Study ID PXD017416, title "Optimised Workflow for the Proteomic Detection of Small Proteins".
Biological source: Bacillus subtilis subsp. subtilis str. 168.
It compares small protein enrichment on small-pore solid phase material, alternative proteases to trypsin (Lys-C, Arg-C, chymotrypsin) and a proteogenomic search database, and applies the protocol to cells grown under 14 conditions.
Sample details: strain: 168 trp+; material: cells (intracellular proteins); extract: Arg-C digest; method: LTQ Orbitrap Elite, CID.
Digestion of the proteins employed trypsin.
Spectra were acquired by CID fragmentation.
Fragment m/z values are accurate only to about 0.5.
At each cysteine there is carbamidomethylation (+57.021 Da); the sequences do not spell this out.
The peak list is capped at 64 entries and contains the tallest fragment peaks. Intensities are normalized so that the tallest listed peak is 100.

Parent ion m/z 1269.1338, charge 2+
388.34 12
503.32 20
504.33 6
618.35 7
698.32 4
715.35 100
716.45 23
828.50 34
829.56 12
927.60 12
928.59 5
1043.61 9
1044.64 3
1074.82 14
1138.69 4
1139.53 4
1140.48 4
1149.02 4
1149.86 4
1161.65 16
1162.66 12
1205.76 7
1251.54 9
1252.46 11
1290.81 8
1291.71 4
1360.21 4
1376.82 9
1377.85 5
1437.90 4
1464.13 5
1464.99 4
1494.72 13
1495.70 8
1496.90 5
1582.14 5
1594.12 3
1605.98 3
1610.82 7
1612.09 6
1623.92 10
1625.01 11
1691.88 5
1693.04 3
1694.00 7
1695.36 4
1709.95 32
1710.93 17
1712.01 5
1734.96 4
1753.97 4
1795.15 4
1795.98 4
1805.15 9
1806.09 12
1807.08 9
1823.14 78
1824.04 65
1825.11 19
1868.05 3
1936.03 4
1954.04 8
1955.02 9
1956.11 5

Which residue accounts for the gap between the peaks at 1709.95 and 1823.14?
The gap is 113.19, which matches leucine or isoleucine (L/I), residue mass 113.08.

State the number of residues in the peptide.
Number of residues: 24.

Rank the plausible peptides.
GALKTLSNEEGFESFVIPDDVGGR (prob. 99%)

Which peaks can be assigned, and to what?
388.34,y4+
503.32,y5+
504.33,y5+ isotope
618.35,y6+
698.32,y7-NH3+
715.35,y7+
716.45,y7+ isotope
828.50,y8+
829.56,y8+ isotope
927.60,y9+
928.59,y9+ isotope
1043.61,b10+
1044.64,b10+ isotope
1074.82,y10+
1161.65,y11+
1162.66,y11+ isotope
1290.81,y12+
1291.71,y12+ isotope
1376.82,b13+
1377.85,b13+ isotope
1437.90,y13+
1494.72,y14+
1495.70,y14+ isotope
1605.98,y15-H2O+
1610.82,b15+
1623.92,y15+
1625.01,y15+ isotope
1691.88,b16-H2O+
1709.95,b16+
1710.93,b16+ isotope
1734.96,y16-H2O+
1805.15,b17-H2O+
1806.09,b17-NH3+
1807.08,b17-NH3+ isotope
1823.14,b17+
1824.04,b17+ isotope
1936.03,y18-H2O+
1954.04,y18+
1955.02,y18+ isotope